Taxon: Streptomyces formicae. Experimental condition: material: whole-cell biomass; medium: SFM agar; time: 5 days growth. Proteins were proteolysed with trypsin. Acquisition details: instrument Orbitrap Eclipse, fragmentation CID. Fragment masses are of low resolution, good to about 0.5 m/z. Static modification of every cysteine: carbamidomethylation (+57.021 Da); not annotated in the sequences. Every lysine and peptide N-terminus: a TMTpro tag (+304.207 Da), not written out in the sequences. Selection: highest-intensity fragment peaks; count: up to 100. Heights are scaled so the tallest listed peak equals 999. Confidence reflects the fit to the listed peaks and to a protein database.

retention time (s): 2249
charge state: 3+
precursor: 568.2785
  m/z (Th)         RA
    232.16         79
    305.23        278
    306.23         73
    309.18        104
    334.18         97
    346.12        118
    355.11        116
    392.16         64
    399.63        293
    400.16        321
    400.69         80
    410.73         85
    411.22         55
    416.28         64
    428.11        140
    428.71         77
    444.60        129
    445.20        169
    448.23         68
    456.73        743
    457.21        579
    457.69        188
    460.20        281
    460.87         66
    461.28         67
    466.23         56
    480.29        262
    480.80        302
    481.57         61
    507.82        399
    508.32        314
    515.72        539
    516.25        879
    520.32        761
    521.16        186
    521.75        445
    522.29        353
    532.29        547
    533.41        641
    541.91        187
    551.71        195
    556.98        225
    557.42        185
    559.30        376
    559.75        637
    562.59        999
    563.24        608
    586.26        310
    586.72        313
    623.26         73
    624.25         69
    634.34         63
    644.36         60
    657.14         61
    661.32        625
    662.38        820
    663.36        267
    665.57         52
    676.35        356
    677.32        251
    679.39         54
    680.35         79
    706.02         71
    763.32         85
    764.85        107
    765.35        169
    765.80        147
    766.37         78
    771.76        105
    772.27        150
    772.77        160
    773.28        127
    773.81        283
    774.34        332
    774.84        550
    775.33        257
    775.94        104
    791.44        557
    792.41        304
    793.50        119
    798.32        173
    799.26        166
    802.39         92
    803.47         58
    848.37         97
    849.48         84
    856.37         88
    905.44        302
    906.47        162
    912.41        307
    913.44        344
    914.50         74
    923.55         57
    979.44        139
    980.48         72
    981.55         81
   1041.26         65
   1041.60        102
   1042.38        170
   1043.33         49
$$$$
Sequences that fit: {"SGNVEGGHEWNGR": "99%"}
Modified residues: only the fixed ones; Molecular formula: C65[13C]7H108N22[15N]2O24; Calculated monoisotopic mass: 1701.8144 Da; Mass error: -0.4 ppm; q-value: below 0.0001; Source protein: UPF0309 protein KY5_3570c (KY5_3570c, A0A291QAJ9); Protein positions: 229-241; Protein's organism: Streptomyces formicae; Stretches of unproven order: G2-N3
Fragment ions:
* 562.59 = precursor-H2O+++
* 662.38 = b_4
* 456.73 = y_8++
* 661.32 = y_5
* 563.24 = b_3
* 791.44 = b_5
* 532.29 = y_4
* 400.16 = y_6++
* 586.72 = b_9++
* 912.41 = y_8
* 792.41 = b_5 iso1
* 905.44 = b_7
* 663.36 = b_4 iso1
* 798.32 = y_6
* 765.35 = b_12++
* 906.47 = b_7 iso1
* 428.11 = y_7++
* 346.12 = y_3
* 1041.60 = y_9
* 848.37 = b_6
* 232.16 = y_2
* 392.16 = b_1
* 679.39 = b_10++